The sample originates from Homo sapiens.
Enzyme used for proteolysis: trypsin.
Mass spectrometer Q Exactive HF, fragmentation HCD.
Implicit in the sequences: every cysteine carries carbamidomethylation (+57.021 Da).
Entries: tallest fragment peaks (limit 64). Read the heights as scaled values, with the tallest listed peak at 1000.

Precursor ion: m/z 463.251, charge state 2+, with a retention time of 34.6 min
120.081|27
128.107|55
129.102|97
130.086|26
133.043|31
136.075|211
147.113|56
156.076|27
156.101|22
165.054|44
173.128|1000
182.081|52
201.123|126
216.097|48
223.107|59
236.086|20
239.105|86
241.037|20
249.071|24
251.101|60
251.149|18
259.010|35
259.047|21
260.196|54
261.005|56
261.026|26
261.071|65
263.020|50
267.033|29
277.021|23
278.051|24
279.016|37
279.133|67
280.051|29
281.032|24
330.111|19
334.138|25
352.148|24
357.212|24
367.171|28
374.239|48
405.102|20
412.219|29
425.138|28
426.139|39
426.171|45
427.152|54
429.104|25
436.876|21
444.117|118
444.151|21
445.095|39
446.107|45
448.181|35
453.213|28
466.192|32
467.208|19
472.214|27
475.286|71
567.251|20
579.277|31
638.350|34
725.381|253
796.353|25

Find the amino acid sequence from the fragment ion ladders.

Precursor at m/z 463.251 and 2+, hence neutral mass 924.487 Da.

y ions in order from the C-terminus, measured from water plus a proton (19.018):
y1 147.113: +128.095 = K
y2 260.196: +113.083 = L/I
y3 374.239: +114.043 = N
y4 475.286: +101.047 = T
y5 638.350: +163.064 = Y
y6 725.381: +87.031 = S
Last y ion to whole peptide (MH+): 200.11 = possibly L/I + S, or T + V (order not shown)

These steps get as far as [200.11]SYTNLK, leaving the gaps open. I and L are not distinguished.

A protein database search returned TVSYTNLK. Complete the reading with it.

Gap 200.11 -> TV (200.116)
The whole peptide comes to 924.492 Da, against 924.487 measured.

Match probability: 0.99
Peak assignments: 173.128: a2, 725.381: y6, 136.075: Imm-Y, 201.123: b2, 129.102: y1-H2O, 475.286: y4, 251.101: int. SY, 223.107: int. SY-CO, 147.113: y1, 260.196: y2, 216.097: int. TN, 374.239: y3, 638.350: y5, 466.192: int. SYTN, 130.086: y1-NH3, 334.138: int. SYT-H2O, 352.148: int. SYT, 357.212: y3-NH3